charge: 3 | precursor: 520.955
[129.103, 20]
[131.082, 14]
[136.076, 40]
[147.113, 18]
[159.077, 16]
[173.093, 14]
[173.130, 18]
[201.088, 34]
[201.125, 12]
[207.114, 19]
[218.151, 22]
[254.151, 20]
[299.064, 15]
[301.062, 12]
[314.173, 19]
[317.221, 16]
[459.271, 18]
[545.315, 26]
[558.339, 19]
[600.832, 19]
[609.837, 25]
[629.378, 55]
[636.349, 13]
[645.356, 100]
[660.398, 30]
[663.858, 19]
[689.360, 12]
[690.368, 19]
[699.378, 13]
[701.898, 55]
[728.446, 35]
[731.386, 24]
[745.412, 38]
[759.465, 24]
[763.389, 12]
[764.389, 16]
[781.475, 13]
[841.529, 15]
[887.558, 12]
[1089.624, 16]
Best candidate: ASLAESDKVTLEVAK, 99%
Mods: none | Elemental formula: C67H117N17O25 | Calculated mass: 1559.8407 Da | Share of listed intensity explained: 60% | Cleavages seen: 11 of 14 | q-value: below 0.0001 | Taxon: Caenorhabditis elegans | Precursor neutral mass: 1559.843 Da | Order not fixed by the main ion series: S6-D7, T10-E12
Fragment matches:
147.113 y1
218.151 y2
317.221 y3
660.398 y6
759.465 y7
887.558 y8
1089.624 y10
545.315 y10^2+
609.837 y11^2+
645.356 y12^2+
701.898 y13^2+
745.412 y14^2+
159.077 b2
129.103 y1-H2O
201.125 y2-NH3
600.832 y11-H2O^2+
636.349 y12-H2O^2+
254.151 b3-H2O
131.082 a2
173.093 internal AE-CO
201.088 internal AE
314.173 internal LAE

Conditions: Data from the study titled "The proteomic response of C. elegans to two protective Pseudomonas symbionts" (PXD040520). The sample was obtained from Caenorhabditis elegans. Sample details: material: whole body; genotype: wild type; treatment: Pseudomonas lurida MYb11; time: 12 h post L4 (young adult); medium: peptone-free medium plates. Cleavage enzyme: trypsin. Data were collected with HCD fragmentation on Orbitrap Fusion Lumos.